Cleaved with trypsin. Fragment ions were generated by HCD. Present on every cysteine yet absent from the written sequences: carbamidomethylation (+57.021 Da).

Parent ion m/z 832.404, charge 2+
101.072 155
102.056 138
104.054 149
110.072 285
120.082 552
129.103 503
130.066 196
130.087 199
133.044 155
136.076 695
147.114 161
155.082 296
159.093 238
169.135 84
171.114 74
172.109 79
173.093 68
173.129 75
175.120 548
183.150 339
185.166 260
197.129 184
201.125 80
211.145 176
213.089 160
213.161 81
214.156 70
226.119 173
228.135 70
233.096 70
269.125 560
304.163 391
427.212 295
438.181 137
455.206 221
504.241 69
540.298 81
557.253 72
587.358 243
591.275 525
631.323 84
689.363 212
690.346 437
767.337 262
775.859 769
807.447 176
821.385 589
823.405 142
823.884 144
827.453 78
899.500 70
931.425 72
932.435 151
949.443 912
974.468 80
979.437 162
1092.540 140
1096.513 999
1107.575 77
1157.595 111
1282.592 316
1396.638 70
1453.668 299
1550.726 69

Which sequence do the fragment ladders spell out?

Taking the precursor at m/z 832.404 with its charge of 2+, we get a neutral mass of 1662.793 Da.

For the y series, read from the C-terminus and start from water plus a proton (19.018):
y1 175.120: +156.102 = R
y2 304.163: +129.043 = E
y4 504.241: +200.078 = possibly A + E
y5 591.275: +87.034 = S
y6 690.346: +99.071 = V
y7 821.385: +131.039 = M
y8 949.443: +128.058 = Q
y9 1096.513: +147.070 = F
y10 1282.592: +186.079 = W
y11 1396.638: +114.046 = N
y12 1453.668: +57.030 = G
y13 1550.726: +97.058 = P
From the last y ion up to MH+: 113.07 = L/I

In the b series, reading runs from the N-terminus and begins at a proton (1.007):
b2 211.145: +210.138 = possibly L/I + P
b 974.468: +763.323 = a gap, left open

The steps fix LPGNWFQMVS{200.078}ER, where a mass stands for residues that they leave open. Any L could be I.

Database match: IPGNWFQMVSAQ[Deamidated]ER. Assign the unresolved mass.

- AQ[Deamidated]: calculated 200.080, observed 200.078
The whole peptide comes to 1662.782 Da, against 1662.793 measured.

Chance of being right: 99%
Assignments: Imm-Q at 101.072, Imm-E at 102.056, Imm-M at 104.054, Imm-F at 120.082, internal PG at 155.082, Imm-W at 159.093, y1 at 175.120, a2 at 183.150, b2 at 211.145, internal PGN at 269.125, y2 at 304.163, internal PGNW at 455.206, y4 at 504.241, y5 at 591.275, y6 at 690.346, y13-17(2+) at 767.337, y13(2+) at 775.859, y7 at 821.385, prec-18(2+) at 823.405, prec-17(2+) at 823.884, y8-18 at 931.425, y8 at 949.443, b8 at 974.468, y9 at 1096.513, y10 at 1282.592, y11 at 1396.638, y12 at 1453.668, y13 at 1550.726